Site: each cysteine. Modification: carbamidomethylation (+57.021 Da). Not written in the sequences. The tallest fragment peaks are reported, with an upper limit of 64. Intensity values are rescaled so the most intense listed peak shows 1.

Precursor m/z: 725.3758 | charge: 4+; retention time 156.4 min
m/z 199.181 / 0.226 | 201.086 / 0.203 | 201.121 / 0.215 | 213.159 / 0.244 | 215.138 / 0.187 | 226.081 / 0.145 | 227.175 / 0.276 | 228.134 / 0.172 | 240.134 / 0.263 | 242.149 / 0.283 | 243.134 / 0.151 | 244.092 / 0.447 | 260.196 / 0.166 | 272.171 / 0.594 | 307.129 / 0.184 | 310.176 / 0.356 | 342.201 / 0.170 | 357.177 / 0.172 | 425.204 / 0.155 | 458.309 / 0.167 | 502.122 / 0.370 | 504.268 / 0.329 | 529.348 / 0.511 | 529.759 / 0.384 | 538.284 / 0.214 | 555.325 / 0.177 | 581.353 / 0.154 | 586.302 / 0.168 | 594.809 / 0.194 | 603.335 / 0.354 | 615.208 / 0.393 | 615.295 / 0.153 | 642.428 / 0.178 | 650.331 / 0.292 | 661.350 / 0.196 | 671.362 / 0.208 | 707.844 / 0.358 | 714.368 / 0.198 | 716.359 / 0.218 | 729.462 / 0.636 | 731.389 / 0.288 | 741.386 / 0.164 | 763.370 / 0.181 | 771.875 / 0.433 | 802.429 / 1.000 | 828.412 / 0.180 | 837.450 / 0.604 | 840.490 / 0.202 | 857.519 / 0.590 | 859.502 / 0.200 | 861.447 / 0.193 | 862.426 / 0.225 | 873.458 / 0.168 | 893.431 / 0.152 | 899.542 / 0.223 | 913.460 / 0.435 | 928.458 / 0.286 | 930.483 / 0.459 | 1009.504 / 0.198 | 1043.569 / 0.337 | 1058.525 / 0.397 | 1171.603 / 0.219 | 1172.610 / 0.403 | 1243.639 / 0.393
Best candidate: (ac)-RKLDGETTDLQDQIAELQAQVDELK
Chance of being right: 65%
Neutral mass: 2897.474 Da
Ions assigned:
m/z 199.181 / 0.226 ? | 201.086 / 0.203 int AE | 201.121 / 0.215 ? | 213.159 / 0.244 ? | 215.138 / 0.187 int EL-CO | 226.081 / 0.145 ? | 227.175 / 0.276 ? | 228.134 / 0.172 int QV | 240.134 / 0.263 ? | 242.149 / 0.283 int LQ | 243.134 / 0.151 int EL | 244.092 / 0.447 int QD | 260.196 / 0.166 y2 | 272.171 / 0.594 ? | 307.129 / 0.184 ? | 310.176 / 0.356 ? | 342.201 / 0.170 ? | 357.177 / 0.172 int DLQ | 425.204 / 0.155 ? | 458.309 / 0.167 ? | 502.122 / 0.370 ? | 504.268 / 0.329 y4 | 529.348 / 0.511 ? | 529.759 / 0.384 b9(2+) | 538.284 / 0.214 ? | 555.325 / 0.177 b4 | 581.353 / 0.154 ? | 586.302 / 0.168 b10(2+) | 594.809 / 0.194 ? | 603.335 / 0.354 y5 | 615.208 / 0.393 ? | 615.295 / 0.153 ? | 642.428 / 0.178 ? | 650.331 / 0.292 b11(2+) | 661.350 / 0.196 ? | 671.362 / 0.208 ? | 707.844 / 0.358 b12(2+) | 714.368 / 0.198 y6-NH3 | 716.359 / 0.218 ? | 729.462 / 0.636 ? | 731.389 / 0.288 y6 | 741.386 / 0.164 b6 | 763.370 / 0.181 b13-NH3(2+) | 771.875 / 0.433 b13(2+) | 802.429 / 1.000 y7 | 828.412 / 0.180 b14(2+) | 837.450 / 0.604 ? | 840.490 / 0.202 ? | 857.519 / 0.590 ? | 859.502 / 0.200 ? | 861.447 / 0.193 ? | 862.426 / 0.225 ? | 873.458 / 0.168 ? | 893.431 / 0.152 ? | 899.542 / 0.223 ? | 913.460 / 0.435 y8-NH3 | 928.458 / 0.286 b16(2+) | 930.483 / 0.459 y8 | 1009.504 / 0.198 ? | 1043.569 / 0.337 y9 | 1058.525 / 0.397 b9 | 1171.603 / 0.219 b10 | 1172.610 / 0.403 y10 | 1243.639 / 0.393 y11

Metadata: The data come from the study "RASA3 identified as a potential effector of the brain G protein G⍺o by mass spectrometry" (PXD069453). The biological source of the sample is Mus musculus. Sample details: material: whole brain lysate immunoprecipitate; treatment: anti-Gαo IP, GTPγS; dose: 100 µM nucleotide; extract: gel plug in-gel tryptic digest. Proteolysis was carried out with trypsin. The measurements were made on Q Exactive Plus.